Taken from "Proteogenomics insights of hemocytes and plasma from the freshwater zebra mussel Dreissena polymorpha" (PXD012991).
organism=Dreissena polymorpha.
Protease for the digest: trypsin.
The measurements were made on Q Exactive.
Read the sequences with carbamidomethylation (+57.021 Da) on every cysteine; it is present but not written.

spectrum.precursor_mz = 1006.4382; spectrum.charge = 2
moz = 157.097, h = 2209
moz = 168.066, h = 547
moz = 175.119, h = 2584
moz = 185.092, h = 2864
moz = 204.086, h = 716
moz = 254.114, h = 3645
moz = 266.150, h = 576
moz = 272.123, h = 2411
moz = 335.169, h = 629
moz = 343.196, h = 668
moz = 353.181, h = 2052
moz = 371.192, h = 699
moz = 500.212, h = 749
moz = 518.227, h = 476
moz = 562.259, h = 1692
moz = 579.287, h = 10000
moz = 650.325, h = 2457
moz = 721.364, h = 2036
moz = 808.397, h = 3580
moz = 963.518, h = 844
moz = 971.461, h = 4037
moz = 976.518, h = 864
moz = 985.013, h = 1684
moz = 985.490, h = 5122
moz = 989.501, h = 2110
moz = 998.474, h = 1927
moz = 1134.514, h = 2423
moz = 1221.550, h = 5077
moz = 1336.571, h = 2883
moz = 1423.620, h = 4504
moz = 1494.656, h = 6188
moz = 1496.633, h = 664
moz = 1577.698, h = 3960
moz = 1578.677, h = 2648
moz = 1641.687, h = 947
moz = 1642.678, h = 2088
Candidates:
1. SPSVM[Oxidation]ASDSYYSAAPGSYR (0.99)
Modifications: oxidation on M5 | Molecular formula: C86H126N22O32S | Theoretical neutral mass: 2010.8629 Da | Precursor error: -0.5 ppm | Share of listed intensity explained: 72% | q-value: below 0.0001 | Protein match: RRM domain-containing protein (DPMN_064743, A0A9D4CCS4) | Precursor neutral mass: 2010.862 Da
Marked peaks: 157.097 (a(2)) | 175.119 (y(1)) | 185.092 (b(2)) | 254.114 (b(3)-18) | 272.123 (b(3)) | 343.196 (a(4)) | 353.181 (b(4)-18) | 371.192 (b(4)) | 500.212 (b(5)-18) | 518.227 (b(5)) | 562.259 (y(5)-17) | 579.287 (y(5)) | 650.325 (y(6)) | 721.364 (y(7)) | 808.397 (y(8)) | 971.461 (y(9)) | 1134.514 (y(10)) | 1221.550 (y(11)) | 1336.571 (y(12)) | 1423.620 (y(13)) | 1494.656 (y(14)) | 1641.687 (y(15))